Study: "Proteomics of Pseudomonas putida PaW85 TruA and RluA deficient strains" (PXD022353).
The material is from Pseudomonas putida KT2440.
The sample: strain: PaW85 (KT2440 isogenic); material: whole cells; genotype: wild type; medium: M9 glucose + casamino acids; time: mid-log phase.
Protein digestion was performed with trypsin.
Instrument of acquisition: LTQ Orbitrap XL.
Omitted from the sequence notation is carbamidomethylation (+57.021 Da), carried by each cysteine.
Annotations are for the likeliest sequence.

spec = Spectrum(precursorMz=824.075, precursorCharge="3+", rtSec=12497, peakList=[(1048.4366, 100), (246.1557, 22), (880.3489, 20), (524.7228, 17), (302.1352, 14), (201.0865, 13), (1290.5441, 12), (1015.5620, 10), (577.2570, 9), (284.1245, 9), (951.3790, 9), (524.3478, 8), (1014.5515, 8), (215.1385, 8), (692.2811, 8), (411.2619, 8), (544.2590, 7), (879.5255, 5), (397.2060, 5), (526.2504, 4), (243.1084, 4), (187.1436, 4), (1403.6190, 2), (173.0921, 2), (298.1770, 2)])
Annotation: {"173.09": "a2", "187.14": "internal-TL-CO", "201.09": "b2", "215.14": "internal-TL", "243.11": "internal-NQ", "246.16": "y2", "284.12": "b3-H2O", "298.18": "internal-PVT", "302.14": "b3", "397.21": "b4-H2O", "411.26": "internal-PVTL", "524.72": "y10 2+", "526.25": "b5-H2O", "544.26": "b5", "577.26": "y5", "692.28": "y6", "880.35": "y8", "951.38": "y9", "1048.44": "y10", "1290.54": "y12", "1403.62": "y13"}
Ranking:
- AETLEPVTLLLNQPAGMDSEDAR - 0.99
Cleavages seen: 11 of 22
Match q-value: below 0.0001
Protein: Dual-specificity RNA pseudouridine synthase RluF (PP_1191, Q88NL6)
Taxon: Pseudomonas putida
Measured neutral mass: 2469.203 Da